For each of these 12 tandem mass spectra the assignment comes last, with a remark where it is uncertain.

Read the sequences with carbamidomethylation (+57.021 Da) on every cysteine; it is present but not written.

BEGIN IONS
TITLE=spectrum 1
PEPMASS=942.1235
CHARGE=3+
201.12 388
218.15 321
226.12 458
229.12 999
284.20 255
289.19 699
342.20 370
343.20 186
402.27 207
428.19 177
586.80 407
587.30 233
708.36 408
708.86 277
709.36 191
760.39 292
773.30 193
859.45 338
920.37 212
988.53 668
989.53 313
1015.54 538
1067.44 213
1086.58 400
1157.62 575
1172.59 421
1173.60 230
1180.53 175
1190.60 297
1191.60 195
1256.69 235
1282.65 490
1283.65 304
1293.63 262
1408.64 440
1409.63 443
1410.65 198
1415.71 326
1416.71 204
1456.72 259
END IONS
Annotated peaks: no ion series assigned
Ranking: none found

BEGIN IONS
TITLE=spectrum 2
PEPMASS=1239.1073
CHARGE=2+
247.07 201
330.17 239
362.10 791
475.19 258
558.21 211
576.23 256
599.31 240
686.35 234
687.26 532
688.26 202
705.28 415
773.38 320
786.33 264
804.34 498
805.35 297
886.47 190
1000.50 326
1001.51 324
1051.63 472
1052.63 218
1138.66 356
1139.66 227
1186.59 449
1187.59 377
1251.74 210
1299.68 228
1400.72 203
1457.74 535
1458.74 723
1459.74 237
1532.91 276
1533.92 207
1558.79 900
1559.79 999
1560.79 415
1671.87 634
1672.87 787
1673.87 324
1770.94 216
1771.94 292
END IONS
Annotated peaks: no ion series assigned
Ranking: unassigned

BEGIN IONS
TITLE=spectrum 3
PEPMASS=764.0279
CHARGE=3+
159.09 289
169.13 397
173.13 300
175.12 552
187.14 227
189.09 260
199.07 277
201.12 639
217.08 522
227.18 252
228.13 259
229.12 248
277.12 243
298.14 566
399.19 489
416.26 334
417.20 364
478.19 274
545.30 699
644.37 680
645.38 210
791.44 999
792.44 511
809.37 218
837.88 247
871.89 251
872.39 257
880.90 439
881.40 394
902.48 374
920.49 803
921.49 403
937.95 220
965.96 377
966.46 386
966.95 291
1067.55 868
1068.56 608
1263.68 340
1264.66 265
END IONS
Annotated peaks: no ion series assigned
Ranking: not identified

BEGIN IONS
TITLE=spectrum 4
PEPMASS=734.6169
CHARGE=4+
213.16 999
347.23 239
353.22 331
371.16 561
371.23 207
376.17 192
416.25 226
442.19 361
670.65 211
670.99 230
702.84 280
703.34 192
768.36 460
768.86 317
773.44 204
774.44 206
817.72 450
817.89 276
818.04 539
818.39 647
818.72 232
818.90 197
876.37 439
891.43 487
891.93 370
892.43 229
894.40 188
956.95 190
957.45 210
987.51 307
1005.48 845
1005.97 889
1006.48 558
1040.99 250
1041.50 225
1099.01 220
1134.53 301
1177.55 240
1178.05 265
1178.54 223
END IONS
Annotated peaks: no ion series assigned
Ranking: no confident match

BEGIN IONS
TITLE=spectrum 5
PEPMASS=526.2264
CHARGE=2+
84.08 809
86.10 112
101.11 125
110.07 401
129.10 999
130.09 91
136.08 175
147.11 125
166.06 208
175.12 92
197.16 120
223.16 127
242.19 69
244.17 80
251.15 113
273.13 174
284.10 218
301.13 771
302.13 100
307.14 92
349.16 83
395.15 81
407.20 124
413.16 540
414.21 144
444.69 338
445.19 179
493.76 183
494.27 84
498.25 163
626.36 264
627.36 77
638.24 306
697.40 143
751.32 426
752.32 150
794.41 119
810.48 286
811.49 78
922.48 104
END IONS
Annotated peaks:
imm. L/I: 86.10
imm. H: 110.07
y1-H2O: 129.10
y1: 147.11
a2: 273.13
b2-NH3: 284.10
b2: 301.13
y2: 307.14
b3: 414.21
y7²⁺: 444.69
y5: 638.24
y6: 751.32
y6 isotope: 752.32
Ranking:
1) YHLGCNCK (90%)
Elemental formula: C43H66N14O13S2
Intensity explained: 48%

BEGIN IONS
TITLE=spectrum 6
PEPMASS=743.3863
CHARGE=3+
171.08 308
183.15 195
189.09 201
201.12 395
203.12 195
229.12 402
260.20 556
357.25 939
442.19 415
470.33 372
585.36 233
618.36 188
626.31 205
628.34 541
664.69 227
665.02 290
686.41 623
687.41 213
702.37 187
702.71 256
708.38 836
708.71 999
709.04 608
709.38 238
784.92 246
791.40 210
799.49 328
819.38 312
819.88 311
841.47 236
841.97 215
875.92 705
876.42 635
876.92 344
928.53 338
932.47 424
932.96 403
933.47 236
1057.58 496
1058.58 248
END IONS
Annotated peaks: no ion series assigned
Ranking: unknown

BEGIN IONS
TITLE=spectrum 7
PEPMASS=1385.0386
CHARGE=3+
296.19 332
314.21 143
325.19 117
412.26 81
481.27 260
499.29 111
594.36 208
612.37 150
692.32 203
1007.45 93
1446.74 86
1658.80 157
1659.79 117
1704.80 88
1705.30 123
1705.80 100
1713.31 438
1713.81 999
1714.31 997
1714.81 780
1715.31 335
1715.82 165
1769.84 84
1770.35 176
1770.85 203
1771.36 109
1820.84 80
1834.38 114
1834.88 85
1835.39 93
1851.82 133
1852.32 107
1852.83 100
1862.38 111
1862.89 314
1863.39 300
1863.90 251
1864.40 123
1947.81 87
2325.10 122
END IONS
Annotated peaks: no ion series assigned
Ranking: no reliable match

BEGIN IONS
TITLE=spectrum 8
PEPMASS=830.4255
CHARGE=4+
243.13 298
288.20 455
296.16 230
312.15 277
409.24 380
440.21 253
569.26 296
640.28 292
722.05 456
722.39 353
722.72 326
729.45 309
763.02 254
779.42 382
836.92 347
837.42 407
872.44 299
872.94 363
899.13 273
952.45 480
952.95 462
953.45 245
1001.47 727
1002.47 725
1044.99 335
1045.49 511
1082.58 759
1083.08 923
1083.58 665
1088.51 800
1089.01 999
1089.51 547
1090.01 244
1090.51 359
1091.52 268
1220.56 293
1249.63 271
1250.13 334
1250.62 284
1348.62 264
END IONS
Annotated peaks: no ion series assigned
Ranking: no peptide assigned

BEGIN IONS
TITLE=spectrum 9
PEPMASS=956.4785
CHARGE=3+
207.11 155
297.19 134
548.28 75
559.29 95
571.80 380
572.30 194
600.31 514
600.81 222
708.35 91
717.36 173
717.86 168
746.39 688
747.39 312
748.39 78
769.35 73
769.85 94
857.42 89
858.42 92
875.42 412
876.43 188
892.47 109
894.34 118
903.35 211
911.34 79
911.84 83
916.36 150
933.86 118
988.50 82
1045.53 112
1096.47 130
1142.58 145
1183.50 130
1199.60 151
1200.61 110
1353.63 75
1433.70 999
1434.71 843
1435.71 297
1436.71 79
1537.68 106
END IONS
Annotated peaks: no ion series assigned
Ranking: unidentified

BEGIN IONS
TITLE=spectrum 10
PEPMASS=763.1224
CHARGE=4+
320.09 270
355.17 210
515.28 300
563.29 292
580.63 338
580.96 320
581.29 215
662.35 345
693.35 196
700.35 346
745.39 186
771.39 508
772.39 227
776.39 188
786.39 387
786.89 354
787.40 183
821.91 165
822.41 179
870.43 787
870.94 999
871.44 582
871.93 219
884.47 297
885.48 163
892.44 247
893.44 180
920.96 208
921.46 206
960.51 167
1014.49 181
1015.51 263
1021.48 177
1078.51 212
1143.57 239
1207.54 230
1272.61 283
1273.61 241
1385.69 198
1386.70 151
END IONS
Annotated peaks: no ion series assigned
Ranking: no reliable match

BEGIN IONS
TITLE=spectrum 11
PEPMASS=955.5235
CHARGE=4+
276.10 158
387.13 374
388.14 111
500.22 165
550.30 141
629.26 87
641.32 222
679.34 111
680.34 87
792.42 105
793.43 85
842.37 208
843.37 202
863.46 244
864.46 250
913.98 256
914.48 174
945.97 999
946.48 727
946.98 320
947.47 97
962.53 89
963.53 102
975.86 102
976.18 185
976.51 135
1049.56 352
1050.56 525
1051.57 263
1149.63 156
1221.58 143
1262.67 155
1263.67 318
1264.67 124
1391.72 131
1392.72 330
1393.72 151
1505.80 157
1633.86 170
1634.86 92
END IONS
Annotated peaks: no ion series assigned
Ranking: unassigned

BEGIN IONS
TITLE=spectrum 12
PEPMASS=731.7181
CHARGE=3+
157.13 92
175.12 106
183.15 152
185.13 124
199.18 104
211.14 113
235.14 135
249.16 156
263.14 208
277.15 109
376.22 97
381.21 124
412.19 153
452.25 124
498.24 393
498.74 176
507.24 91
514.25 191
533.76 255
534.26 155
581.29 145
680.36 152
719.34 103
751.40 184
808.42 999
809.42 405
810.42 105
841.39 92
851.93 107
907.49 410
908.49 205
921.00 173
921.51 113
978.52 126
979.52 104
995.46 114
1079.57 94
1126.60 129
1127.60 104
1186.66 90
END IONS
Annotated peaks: no ion series assigned
Ranking: none found

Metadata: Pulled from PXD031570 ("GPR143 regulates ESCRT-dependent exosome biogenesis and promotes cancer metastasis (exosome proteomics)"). The biological material was derived from Homo sapiens. MS/MS acquired on Q Exactive. Low-resolution MS/MS; allow 0.5 m/z on fragment masses.